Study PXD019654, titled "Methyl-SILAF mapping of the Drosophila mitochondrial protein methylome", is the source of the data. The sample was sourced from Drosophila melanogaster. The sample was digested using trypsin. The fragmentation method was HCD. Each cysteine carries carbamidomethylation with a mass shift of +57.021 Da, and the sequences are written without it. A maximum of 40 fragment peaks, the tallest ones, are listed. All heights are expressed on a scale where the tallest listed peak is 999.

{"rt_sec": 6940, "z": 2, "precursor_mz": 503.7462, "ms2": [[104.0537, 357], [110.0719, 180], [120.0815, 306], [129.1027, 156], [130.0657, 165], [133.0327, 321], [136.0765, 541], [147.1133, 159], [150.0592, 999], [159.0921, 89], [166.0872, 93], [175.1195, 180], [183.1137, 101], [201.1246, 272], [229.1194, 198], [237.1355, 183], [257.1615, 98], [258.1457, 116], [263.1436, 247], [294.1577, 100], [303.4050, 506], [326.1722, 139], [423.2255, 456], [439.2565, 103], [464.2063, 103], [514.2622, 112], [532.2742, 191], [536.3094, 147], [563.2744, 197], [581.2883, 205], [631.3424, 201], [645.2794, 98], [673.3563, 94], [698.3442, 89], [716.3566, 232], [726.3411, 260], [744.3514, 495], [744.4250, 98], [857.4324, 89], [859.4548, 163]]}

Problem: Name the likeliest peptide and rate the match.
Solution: VHGWTYLM
Est. probability: 99%
Not ruled out: none

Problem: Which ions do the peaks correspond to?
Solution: 150.0592 [y1] | 263.1436 [y2] | 237.1355 [b2] | 294.1577 [b3] | 581.2883 [b5] | 744.3514 [b6] | 857.4324 [b7] | 563.2744 [b5-H2O] | 726.3411 [b6-H2O] | 716.3566 [a6] | 104.0537 [immonium M] | 110.0719 [immonium H] | 136.0765 [immonium Y] | 159.0921 [immonium W]